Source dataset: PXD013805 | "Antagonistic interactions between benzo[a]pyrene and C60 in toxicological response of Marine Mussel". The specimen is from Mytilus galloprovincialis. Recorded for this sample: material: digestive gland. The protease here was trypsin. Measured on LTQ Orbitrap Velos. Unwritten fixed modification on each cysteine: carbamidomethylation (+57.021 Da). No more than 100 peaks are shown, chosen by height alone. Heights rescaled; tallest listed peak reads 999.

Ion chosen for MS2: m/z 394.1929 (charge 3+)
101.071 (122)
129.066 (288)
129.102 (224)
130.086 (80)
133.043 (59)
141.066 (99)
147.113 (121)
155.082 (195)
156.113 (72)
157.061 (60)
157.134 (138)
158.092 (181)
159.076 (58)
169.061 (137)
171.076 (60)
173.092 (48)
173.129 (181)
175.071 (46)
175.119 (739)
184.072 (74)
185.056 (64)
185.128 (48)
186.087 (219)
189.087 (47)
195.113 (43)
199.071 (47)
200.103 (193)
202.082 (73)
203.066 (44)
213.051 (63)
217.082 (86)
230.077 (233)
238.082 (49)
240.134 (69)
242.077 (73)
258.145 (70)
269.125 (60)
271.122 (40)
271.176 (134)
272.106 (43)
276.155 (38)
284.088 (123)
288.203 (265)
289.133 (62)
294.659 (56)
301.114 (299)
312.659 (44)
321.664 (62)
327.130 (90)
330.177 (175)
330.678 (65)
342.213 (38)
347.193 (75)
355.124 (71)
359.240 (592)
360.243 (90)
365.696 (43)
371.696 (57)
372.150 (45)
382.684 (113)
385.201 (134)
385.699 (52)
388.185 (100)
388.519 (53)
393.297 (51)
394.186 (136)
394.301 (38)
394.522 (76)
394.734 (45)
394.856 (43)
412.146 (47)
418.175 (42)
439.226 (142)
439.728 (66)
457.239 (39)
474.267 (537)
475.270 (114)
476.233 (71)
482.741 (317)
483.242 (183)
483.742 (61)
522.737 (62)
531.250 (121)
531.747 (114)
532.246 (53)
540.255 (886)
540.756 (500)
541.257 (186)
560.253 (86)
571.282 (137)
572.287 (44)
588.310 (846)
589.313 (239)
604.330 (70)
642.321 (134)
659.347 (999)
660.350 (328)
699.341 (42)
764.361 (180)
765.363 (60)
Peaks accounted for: y1 147.113; y2 276.155; y3 347.193; y4 476.233; y5 604.330; y6 764.361; y6²⁺ 382.684; y7²⁺ 439.226; y8²⁺ 482.741; y9²⁺ 540.255; b2 217.082; y1-H2O 129.102; y1-NH3 130.086; y2-H2O 258.145; y9-H2O²⁺ 531.250; b2-H2O 199.071; a2 189.087; precursor-H2O³⁺ 388.185; precursor³⁺ 394.186; internal CKE 418.175; Imm-C(cam) 133.043; precursor-H2O³⁺ M+1 388.519; precursor³⁺ M+1 394.522; precursor³⁺ M+2 394.856; y7²⁺ M+1 439.728; y8²⁺ M+1 483.242; y8²⁺ M+2 483.742; y9-H2O²⁺ M+1 531.747; y9-H2O²⁺ M+2 532.246; y9²⁺ M+1 540.756; y9²⁺ M+2 541.257; y6 M+1 765.363
ID: TN(deam)SICKEAEK
Confidence: confident
Not ruled out: none in contention
Mods: deamidation on N2
Elemental formula: C47H81N13O20S
Calculated monoisotopic mass: 1179.5442 Da
Mass error: +10.8 ppm
Matched intensity: 30%
Taxon: Mytilus galloprovincialis
Precursor neutral mass: 1179.557 Da